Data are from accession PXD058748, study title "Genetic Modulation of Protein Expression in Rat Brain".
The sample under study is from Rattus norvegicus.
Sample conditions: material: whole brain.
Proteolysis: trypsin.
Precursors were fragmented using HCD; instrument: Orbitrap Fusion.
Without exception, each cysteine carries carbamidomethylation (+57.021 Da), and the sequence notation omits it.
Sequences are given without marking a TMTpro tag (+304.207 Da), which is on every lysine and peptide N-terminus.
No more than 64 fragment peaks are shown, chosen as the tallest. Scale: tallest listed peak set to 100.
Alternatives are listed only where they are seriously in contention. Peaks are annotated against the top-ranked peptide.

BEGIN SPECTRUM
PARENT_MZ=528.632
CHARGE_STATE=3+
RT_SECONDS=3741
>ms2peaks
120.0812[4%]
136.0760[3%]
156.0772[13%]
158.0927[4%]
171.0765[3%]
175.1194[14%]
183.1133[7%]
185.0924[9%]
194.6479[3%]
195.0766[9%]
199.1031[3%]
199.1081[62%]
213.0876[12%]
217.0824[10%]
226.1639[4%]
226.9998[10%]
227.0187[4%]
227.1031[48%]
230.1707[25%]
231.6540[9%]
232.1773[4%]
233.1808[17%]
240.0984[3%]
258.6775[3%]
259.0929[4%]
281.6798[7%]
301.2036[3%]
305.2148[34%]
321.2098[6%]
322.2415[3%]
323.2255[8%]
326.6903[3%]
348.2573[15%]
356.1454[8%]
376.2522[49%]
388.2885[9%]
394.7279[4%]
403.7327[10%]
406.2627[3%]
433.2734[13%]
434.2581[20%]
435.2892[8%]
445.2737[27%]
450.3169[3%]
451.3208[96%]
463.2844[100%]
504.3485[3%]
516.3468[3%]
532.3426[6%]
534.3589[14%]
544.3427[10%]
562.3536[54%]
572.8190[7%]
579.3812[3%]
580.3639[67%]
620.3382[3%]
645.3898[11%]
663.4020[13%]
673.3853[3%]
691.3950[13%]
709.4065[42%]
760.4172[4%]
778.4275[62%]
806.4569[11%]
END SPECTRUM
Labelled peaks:
451.3208  y(1)
226.1639  y(1)^2+
580.3639  y(2)
709.4065  y(3)
806.4569  y(4)
403.7327  y(4)^2+
376.2522  b(1)
463.2844  b(2)
562.3536  b(3)
663.4020  b(4)
778.4275  b(5)
281.6798  y(2)-18^2+
691.3950  y(3)-18
394.7279  y(4)-18^2+
445.2737  b(2)-18
544.3427  b(3)-18
645.3898  b(4)-18
760.4172  b(5)-18
348.2573  a(1)
435.2892  a(2)
534.3589  a(3)
185.0924  internal DP-28
199.1081  internal PE-28
213.0876  internal DP
217.0824  internal TD
227.1031  internal PE
259.0929  internal EE
356.1454  internal PEE
305.2148  cleaved tag
Interpretation: ASVTDPEEK (almost certain)
Modified residues: only the fixed ones
Elemental formula: C56[13C]14H116N12[15N]4O24
Calculated monoisotopic mass: 1582.8699 Da
Matched intensity: 77%
Bonds covered: 8 of 8
Neutral mass: 1582.874 Da
Order taken from the database: none